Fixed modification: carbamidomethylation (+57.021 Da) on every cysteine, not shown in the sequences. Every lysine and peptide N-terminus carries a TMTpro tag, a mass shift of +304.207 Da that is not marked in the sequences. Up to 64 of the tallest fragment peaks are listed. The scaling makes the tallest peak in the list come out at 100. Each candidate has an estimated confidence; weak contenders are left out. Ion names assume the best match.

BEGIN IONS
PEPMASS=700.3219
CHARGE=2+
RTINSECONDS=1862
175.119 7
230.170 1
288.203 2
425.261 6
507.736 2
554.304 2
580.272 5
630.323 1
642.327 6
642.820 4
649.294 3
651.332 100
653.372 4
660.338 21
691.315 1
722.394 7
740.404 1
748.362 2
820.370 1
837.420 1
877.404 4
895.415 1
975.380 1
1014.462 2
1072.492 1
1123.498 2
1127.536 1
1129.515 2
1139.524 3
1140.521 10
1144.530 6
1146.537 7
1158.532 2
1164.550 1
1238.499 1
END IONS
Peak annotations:
175.12  y1 +R
288.20  y2 +L
425.26  y3 +H
554.30  y4 +E
653.37  y5 +V
820.37  y6 +S(ph)
580.27  b2 +CD
975.38  b5 +S(ph)VE
722.39  y6-H3PO4
837.42  y7-H3PO4
649.29  b3-H3PO4
748.36  b4-H3PO4
877.40  b5-H3PO4
1014.46  b6-H3PO4
507.74  b6-H3PO4 2+
1127.54  b7-H3PO4
651.33  p-H3PO4 2+
691.32  p-H2O 2+
Peptide candidates:
1) CDS(ph)VEHLR, almost certain, 99%
Mods: phosphorylation on S3
Molecular formula: C48[13C]7H92N15[15N]2O21PS
Calculated mass: 1398.6288 Da
Intensity explained: 68%
Species: Homo sapiens
Observed mass: 1398.629 Da

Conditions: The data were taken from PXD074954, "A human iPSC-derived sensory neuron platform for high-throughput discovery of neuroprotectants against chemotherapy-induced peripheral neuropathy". The sample analysed here came from Homo sapiens. Sample details: run type: fraction series; extract: Fe-NTA phosphopeptide enrichment; fraction: 17. The enzyme used for digestion was trypsin. MS instrument: Orbitrap Ascend | fragmentation: HCD.